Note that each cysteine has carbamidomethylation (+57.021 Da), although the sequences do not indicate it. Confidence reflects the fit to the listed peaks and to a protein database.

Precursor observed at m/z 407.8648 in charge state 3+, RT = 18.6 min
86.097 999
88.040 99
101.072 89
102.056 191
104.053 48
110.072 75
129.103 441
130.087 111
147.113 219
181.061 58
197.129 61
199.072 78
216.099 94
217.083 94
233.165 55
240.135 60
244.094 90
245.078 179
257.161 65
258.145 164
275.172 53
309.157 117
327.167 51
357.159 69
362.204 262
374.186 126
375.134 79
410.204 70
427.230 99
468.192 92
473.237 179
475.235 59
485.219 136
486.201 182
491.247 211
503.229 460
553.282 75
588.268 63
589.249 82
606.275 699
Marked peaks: immonium L/I 86.097; y5 606.275; b4 503.229; y1-18 129.103; y3 362.204; y1 147.113; y4 491.247; immonium E 102.056; b4-17 486.201; y4-18 473.237; int. DE 245.078; y2-17 258.145; b4-18 485.219; b3 374.186; y1-17 130.087; immonium D 88.040; int. ES 217.083; int. SQ 216.099; int. NE 244.094; immonium Q 101.072; y5-17 589.249; int. MNE 375.134; int. ES-18 199.072; b3-17 357.159; y2-18 257.161; y5-18 588.268; a4 475.235; y2 275.172; immonium M 104.053
Leading candidate: KMNELDESQK
Match confidence: confident
Other contenders: none found
Elemental formula: C49H84N14O20S; Calculated mass: 1220.5707 Da; Mass error: +1.5 ppm; Cleavages seen: 7 of 9

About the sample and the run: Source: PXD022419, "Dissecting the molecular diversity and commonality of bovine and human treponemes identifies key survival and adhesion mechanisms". The sample: organism: Treponema phagedenis; material: cell pellet. For digestion, trypsin was used. The mass spectrometer used for acquisition was Q Exactive.